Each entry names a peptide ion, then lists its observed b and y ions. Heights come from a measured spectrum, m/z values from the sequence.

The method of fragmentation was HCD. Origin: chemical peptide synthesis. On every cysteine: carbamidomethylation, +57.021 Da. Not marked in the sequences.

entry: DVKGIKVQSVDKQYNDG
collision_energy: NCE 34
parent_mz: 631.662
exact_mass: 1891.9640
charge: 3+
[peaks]
peak(191.066, 100) [y2]
peak(215.103, 74) [b2]
peak(305.109, 50) [y3]
peak(343.198, 22) [b3]
peak(370.737, 16) [b7²⁺]
peak(400.219, 78) [b4]
peak(434.766, 8) [b8²⁺]
peak(468.173, 24) [y4]
peak(478.282, 30) [b9²⁺]
peak(513.303, 89) [b5]
peak(527.816, 16) [b10²⁺]
peak(585.330, 54) [b11²⁺]
peak(596.231, 16) [y5]
peak(641.398, 30) [b6]
peak(649.377, 26) [b12²⁺]
peak(690.841, 22) [y12²⁺]
peak(713.407, 59) [b13²⁺]
peak(724.326, 36) [y6]
peak(740.466, 24) [b7]
peak(775.894, 82) [y14²⁺]
peak(794.938, 32) [b14²⁺]
peak(839.353, 68) [y7]
peak(839.942, 66) [y15²⁺]
peak(851.960, 15) [b15²⁺]
peak(868.525, 15) [b8]
peak(938.421, 22) [y8]
peak(955.557, 41) [b9]
peak(1025.453, 69) [y9]
peak(1054.625, 19) [b10]
peak(1153.512, 22) [y10]
peak(1169.652, 23) [b11]
peak(1252.580, 22) [y11]

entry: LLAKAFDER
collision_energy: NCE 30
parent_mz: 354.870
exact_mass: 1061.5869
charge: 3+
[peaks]
peak(175.119, 15) [y1]
peak(227.175, 3) [b2]
peak(304.162, 84) [y2]
peak(383.198, 25) [y6²⁺]
peak(418.717, 14) [y7²⁺]
peak(419.188, 6) [y3]
peak(475.259, 7) [y8²⁺]
peak(566.257, 28) [y4]
peak(637.294, 100) [y5]
peak(765.389, 18) [y6]
peak(836.426, 8) [y7]

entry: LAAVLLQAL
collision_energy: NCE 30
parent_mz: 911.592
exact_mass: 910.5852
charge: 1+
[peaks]
peak(132.102, 4) [y1]
peak(185.128, 7) [b2]
peak(256.166, 36) [b3]
peak(331.198, 9) [y3]
peak(355.234, 100) [b4]
peak(444.282, 5) [y4]
peak(468.318, 79) [b5]
peak(557.366, 3) [y5]
peak(581.402, 21) [b6]
peak(709.461, 11) [b7]
peak(780.498, 9) [b8]

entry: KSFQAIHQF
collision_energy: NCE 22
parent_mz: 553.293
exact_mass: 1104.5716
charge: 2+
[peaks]
peak(166.086, 3) [y1]
peak(216.134, 6) [b2]
peak(294.145, 26) [y2]
peak(363.203, 3) [b3]
peak(406.724, 9) [b7²⁺]
peak(431.204, 27) [y3]
peak(470.754, 100) [b8²⁺]
peak(491.261, 3) [b4]
peak(544.288, 48) [y4]
peak(562.298, 3) [b5]
peak(615.325, 10) [y5]
peak(675.382, 21) [b6]
peak(743.383, 5) [y6]
peak(812.441, 56) [b7]
peak(890.452, 12) [y7]
peak(977.484, 37) [y8]

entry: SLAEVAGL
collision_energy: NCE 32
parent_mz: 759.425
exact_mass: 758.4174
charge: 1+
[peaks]
peak(132.102, 4) [y1]
peak(189.123, 13) [y2]
peak(201.123, 46) [b2]
peak(260.160, 16) [y3]
peak(272.160, 66) [b3]
peak(359.229, 9) [y4]
peak(401.203, 100) [b4]
peak(488.271, 2) [y5]
peak(500.271, 26) [b5]
peak(571.309, 5) [b6]
peak(628.330, 2) [b7]

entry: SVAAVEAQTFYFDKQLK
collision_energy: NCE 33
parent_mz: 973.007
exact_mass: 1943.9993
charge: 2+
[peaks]
peak(147.113, 10) [y1]
peak(187.108, 43) [b2]
peak(258.145, 100) [b3]
peak(260.197, 10) [y2]
peak(329.182, 96) [b4]
peak(388.255, 11) [y3]
peak(428.250, 16) [b5]
peak(516.350, 36) [y4]
peak(557.293, 8) [b6]
peak(628.330, 4) [b7]
peak(631.377, 18) [y5]
peak(659.346, 1) [y10²⁺]
peak(694.864, 5) [y11²⁺]
peak(756.389, 2) [b8]
peak(759.385, 6) [y12²⁺]
peak(778.446, 22) [y6]
peak(808.920, 7) [y13²⁺]
peak(844.438, 4) [y14²⁺]
peak(857.436, 2) [b9]
peak(879.957, 7) [y15²⁺]
peak(941.509, 34) [y7]
peak(1088.578, 21) [y8]
peak(1189.625, 33) [y9]
peak(1317.684, 15) [y10]
peak(1388.721, 25) [y11]
peak(1517.763, 26) [y12]
peak(1616.832, 7) [y13]
peak(1687.869, 2) [y14]

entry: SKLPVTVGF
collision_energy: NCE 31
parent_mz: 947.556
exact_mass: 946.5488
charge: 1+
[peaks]
peak(216.134, 15) [b2]
peak(223.108, 4) [y2]
peak(329.218, 23) [b3]
peak(423.224, 15) [y4]
peak(426.271, 7) [b4]
peak(525.340, 27) [b5]
peak(619.345, 100) [y6]
peak(626.387, 20) [b6]
peak(725.456, 43) [b7]
peak(732.429, 21) [y7]
peak(782.477, 11) [b8]

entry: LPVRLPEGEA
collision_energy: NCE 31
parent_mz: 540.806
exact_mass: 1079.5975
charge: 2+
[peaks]
peak(211.144, 21) [b2]
peak(219.098, 7) [y2]
peak(403.250, 7) [b7²⁺]
peak(431.761, 11) [b8²⁺]
peak(466.314, 28) [b4]
peak(484.264, 100) [y9²⁺]
peak(496.282, 11) [b9²⁺]
peak(502.214, 19) [y5]
peak(579.398, 28) [b5]
peak(771.400, 33) [y7]
peak(805.493, 46) [b7]
peak(862.515, 62) [b8]
peak(870.468, 67) [y8]
peak(967.521, 97) [y9]
peak(991.557, 24) [b9]

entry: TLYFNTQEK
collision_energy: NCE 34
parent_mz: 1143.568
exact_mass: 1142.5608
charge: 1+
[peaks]
peak(147.113, 10) [y1]
peak(215.139, 58) [b2]
peak(276.155, 23) [y2]
peak(378.202, 76) [b3]
peak(404.214, 29) [y3]
peak(505.262, 100) [y4]
peak(525.271, 16) [b4]
peak(619.305, 78) [y5]
peak(639.314, 11) [b5]
peak(740.361, 14) [b6]
peak(766.373, 68) [y6]
peak(868.420, 8) [b7]
peak(929.436, 52) [y7]
peak(997.463, 8) [b8]
peak(1042.520, 5) [y8]

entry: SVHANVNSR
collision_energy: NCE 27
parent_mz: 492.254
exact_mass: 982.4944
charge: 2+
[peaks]
peak(175.119, 3) [y1]
peak(187.108, 2) [b2]
peak(324.167, 14) [b3]
peak(376.194, 2) [y3]
peak(395.204, 5) [b4]
peak(399.204, 100) [y7²⁺]
peak(448.738, 5) [y8²⁺]
peak(475.262, 3) [y4]
peak(509.247, 1) [b5]
peak(589.305, 15) [y5]
peak(608.315, 1) [b6]
peak(660.342, 35) [y6]
peak(797.401, 14) [y7]

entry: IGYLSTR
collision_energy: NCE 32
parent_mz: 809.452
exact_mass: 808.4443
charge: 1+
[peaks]
peak(175.119, 56) [y1]
peak(276.167, 14) [y2]
peak(334.176, 100) [b3]
peak(363.199, 9) [y3]
peak(447.260, 13) [b4]
peak(476.283, 7) [y4]

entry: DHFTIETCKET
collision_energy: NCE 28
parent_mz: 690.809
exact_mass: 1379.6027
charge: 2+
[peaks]
peak(120.066, 2) [y1]
peak(249.108, 3) [y2]
peak(253.093, 100) [b2]
peak(372.172, 1) [b6²⁺]
peak(377.203, 12) [y3]
peak(400.162, 45) [b3]
peak(501.209, 19) [b4]
peak(537.234, 8) [y4]
peak(564.766, 2) [y9²⁺]
peak(566.758, 3) [b9²⁺]
peak(614.293, 9) [b5]
peak(631.280, 48) [b10²⁺]
peak(633.295, 11) [y10²⁺]
peak(638.281, 13) [y5]
peak(743.336, 15) [b6]
peak(767.324, 11) [y6]
peak(844.384, 9) [b7]
peak(880.408, 9) [y7]
peak(981.456, 18) [y8]
peak(1004.414, 7) [b8]
peak(1128.524, 19) [y9]
peak(1132.509, 4) [b9]